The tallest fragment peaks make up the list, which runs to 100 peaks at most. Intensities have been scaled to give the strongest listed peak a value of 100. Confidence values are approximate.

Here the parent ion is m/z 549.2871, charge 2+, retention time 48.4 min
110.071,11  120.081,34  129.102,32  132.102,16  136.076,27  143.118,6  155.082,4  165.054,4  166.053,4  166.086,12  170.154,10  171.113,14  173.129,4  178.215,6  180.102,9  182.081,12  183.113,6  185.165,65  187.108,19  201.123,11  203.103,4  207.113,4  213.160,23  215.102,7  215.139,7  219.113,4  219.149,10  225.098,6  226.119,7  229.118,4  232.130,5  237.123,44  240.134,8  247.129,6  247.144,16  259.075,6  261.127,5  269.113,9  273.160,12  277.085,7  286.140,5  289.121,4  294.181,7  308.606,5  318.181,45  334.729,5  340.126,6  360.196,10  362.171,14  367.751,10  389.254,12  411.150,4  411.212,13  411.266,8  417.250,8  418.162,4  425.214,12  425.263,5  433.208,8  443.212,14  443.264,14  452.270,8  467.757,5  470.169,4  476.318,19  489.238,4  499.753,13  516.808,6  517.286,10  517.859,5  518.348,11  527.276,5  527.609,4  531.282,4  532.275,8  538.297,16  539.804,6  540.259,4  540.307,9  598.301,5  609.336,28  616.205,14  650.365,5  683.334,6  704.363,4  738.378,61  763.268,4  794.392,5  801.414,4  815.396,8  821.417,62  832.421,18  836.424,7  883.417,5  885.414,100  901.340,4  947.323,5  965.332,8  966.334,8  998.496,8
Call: VIM[+15.9949]EALRSY (confidence 99%)
Formula: C48H80N12O15S; Theoretical neutral mass: 1096.5587 Da; Share of listed intensity explained: 40%; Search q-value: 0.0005; Protein match: Chaperone Ric-8A (RIC8A, Q9NPQ8); Location: 17-25; Protein's organism: Homo sapiens; Order not fixed by the main ion series: none
Assigned peaks: imm(Y) at 136.076; y1 at 182.081; a2 at 185.165; b2 at 213.160; y2 at 269.113; b3 at 360.196; y7-CH4SO²⁺ at 411.212; y3 at 425.214; y7²⁺ at 443.212; y8-CH4SO²⁺ at 467.757; b4 at 489.238; y8²⁺ at 499.753; parent-CH4SO²⁺ at 517.286; y4 at 538.297; y5 at 609.336; y6 at 738.378; y7-CH4SO at 821.417; y7 at 885.414; y8 at 998.496

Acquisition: Material from Homo sapiens was analysed. The sample: extract: HLA-I bound peptides (immunoprecipitation). A protease was not used on the sample before the peptides were measured. Acquired on Orbitrap Fusion Lumos with HCD.